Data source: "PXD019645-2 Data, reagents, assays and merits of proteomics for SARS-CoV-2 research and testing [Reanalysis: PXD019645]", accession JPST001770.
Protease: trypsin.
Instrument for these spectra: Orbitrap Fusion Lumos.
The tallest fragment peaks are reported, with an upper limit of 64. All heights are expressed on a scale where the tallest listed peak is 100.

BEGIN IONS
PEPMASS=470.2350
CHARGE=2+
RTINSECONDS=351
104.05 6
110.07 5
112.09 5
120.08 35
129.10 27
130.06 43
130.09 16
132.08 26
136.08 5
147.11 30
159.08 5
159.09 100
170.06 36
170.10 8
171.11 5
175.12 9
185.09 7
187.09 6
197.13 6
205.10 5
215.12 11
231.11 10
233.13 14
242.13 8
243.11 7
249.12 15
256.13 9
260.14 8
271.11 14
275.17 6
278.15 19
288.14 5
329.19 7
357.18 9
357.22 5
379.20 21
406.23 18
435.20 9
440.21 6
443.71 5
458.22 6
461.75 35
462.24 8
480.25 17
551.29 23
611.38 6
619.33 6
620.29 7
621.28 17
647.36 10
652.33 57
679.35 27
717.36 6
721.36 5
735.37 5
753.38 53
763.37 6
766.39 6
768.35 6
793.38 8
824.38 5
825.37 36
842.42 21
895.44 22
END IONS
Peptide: WTTATTMK
Confidence: high
Mods: none
Chemical formula: C41H66N10O13S
Theoretical neutral mass: 938.4532 Da
Mass error: +2.4 ppm
Explained intensity: 40%
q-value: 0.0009
Measured neutral mass: 938.455 Da
Fragment assignments: 147.11 y1 | 278.15 y2 | 379.20 y3 | 480.25 y4 | 551.29 y5 | 652.33 y6 | 753.38 y7 | 288.14 b2 | 129.10 y1-H2O | 130.09 y1-NH3 | 462.24 y4-H2O | 735.37 y7-H2O | 260.14 a2 | 104.05 imm. M | 159.09 imm. W
Likely co-fragmented peptide: IGFGQC(cam)AGK [z=2] - 171.11 b2 | 275.17 y3 | 435.20 y4 | 620.29 y6 | 824.38 y8